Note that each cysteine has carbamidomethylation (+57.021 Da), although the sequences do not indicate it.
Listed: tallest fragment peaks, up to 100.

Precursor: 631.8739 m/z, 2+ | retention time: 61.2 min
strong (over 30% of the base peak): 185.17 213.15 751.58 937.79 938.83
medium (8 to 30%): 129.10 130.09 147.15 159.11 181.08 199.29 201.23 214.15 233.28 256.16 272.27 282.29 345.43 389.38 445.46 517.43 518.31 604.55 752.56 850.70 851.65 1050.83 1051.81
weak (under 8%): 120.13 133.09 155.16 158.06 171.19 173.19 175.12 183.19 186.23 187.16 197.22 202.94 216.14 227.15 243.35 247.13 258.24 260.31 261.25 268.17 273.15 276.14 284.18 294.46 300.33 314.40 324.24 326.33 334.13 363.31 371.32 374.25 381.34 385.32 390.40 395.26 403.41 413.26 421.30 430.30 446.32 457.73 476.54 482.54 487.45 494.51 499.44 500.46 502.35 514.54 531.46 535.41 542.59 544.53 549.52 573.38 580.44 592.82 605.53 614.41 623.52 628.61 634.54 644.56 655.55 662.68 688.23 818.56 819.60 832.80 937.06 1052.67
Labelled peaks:
147.15 → y1
389.38 → y3
517.43 → y4
604.55 → y5
751.58 → y6
850.70 → y7
937.79 → y8
1050.83 → y9
213.15 → b2
326.33 → b3
499.44 → y4-H2O
500.46 → y4-NH3
494.51 → b5-H2O
185.17 → a2
120.13 → F immonium
605.53 → y5 isotope
752.56 → y6 isotope
851.65 → y7 isotope
938.83 → y8 isotope
1051.81 → y9 isotope
Best candidate: VLISVFSQIEK
Reliability: near certain
Other candidates: -
Modifications: none; Theoretical neutral mass: 1261.7282 Da; Matched intensity: 49%; Neutral mass: 1261.733 Da; Order taken from the database: V1-L2, I9-E10

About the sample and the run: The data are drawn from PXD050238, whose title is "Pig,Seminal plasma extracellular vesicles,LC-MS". The sample was obtained from Sus scrofa domesticus. Protein digestion was performed with trypsin. Recorded with HCD fragmentation (instrument: Orbitrap Fusion). Fragment m/z values are accurate only to about 0.5.